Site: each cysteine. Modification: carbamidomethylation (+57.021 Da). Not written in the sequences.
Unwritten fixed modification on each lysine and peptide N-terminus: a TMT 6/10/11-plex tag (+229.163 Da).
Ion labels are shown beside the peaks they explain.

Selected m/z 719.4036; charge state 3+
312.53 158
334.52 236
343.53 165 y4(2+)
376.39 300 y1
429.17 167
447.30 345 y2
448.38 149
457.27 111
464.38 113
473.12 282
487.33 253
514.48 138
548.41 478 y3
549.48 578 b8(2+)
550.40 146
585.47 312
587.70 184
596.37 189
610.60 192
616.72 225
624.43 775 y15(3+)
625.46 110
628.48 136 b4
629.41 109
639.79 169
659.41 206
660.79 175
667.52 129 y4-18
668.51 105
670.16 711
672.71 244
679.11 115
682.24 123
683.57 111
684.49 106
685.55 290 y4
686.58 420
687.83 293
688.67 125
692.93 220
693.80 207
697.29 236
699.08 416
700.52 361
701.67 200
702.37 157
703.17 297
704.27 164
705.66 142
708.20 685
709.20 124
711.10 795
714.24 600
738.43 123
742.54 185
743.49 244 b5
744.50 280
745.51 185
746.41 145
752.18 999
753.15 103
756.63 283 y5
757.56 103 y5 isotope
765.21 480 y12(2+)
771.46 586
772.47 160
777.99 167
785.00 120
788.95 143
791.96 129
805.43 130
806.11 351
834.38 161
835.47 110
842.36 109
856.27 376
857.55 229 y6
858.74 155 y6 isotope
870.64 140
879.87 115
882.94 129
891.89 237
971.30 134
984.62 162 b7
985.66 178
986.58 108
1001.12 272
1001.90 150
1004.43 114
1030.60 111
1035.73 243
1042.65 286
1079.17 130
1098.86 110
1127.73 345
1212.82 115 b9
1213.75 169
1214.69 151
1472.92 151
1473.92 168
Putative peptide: GILDDLQLDSTAHTAK, 0.99
Monoisotopic mass: 2155.1890 Da
Mass error: -0.0 ppm
Matched intensity: 21%
Bonds covered: 12 of 15
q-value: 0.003
Source protein: Centrosome-associated protein 350 (CEP350, Q5VT06)
Position in protein: 530-545
Order not fixed by the main ion series: I2-D4, L6-Q7

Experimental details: Sampled organism(s): Homo sapiens. Recorded for this sample: run type: fraction series; strain: Jurkat; material: cells; health: T-cell acute lymphoblastic leukemia cell line; time: 4 hours; tmt channels: vehicle (DMSO) x3, ALV1 1 µM, ALV2 1 µM; fraction: 20. enzyme=trypsin. Instrument = Orbitrap Fusion Lumos; fragmentation = CID. Expect fragment mass errors of up to 0.5 m/z.